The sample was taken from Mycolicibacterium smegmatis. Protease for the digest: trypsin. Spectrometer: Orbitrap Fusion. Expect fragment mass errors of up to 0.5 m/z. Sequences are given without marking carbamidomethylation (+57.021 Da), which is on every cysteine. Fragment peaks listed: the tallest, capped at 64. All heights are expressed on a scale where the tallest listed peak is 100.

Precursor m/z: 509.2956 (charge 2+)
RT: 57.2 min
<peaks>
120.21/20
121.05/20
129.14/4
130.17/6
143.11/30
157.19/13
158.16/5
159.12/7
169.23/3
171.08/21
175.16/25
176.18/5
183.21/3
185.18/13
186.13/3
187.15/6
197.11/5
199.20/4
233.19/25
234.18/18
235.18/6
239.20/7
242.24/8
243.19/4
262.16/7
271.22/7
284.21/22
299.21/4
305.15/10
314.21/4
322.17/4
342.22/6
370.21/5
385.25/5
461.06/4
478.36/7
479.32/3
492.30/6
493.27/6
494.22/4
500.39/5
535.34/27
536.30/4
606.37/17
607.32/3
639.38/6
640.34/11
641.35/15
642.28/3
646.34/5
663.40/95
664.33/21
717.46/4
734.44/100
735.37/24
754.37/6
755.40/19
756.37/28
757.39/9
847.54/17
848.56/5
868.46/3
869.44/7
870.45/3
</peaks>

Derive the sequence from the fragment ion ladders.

The neutral mass of the precursor (m/z 509.2956, 2+) is 1016.577 Da.

y ions read from the C-terminal end; the starting point is water plus a proton (19.018):
y1 175.16: +156.14 = R
y2 322.17: +147.01 = F
y? 478.36: +156.19 = a gap that may be R, or G + V (this step gives no order)
y? 535.34: +56.98 = G
y? 606.37: +71.03 = A
y? 663.40: +57.03 = G
y? 734.44: +71.04 = A
y? 847.54: +113.10 = L/I
Last y ion to MH+: 170.04 = a gap that may be A + V, or G + L/I (this step gives no order)

b series read N-terminus first; origin at a proton (1.007):
b2 171.08: +170.07 = a gap that may be A + V, or G + L/I (this step gives no order)
b3 284.21: +113.13 = L/I

So far the sequence reads <gap 170.07>LAGAG<gap 156.19>FR, with masses in place of the unread parts. L is written for L/I.

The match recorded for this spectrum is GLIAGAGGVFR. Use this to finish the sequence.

GL weighs 170.106, for the gap of 170.07.
GV weighs 156.090, for the gap of 156.19.
Calculated mass 1016.577 Da; observed 1016.577 Da.

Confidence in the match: confident
Peak labels: [(120.21, "immonium F"), (143.11, "a2"), (157.19, "y1-H2O"), (171.08, "b2"), (175.16, "y1"), (284.21, "b3"), (305.15, "y2-NH3"), (322.17, "y2"), (478.36, "y4"), (535.34, "y5"), (536.30, "y5 13C"), (606.37, "y6"), (607.32, "y6 13C"), (646.34, "y7-NH3"), (663.40, "y7"), (664.33, "y7 13C"), (717.46, "y8-NH3"), (734.44, "y8"), (735.37, "y8 13C"), (847.54, "y9"), (848.56, "y9 13C")]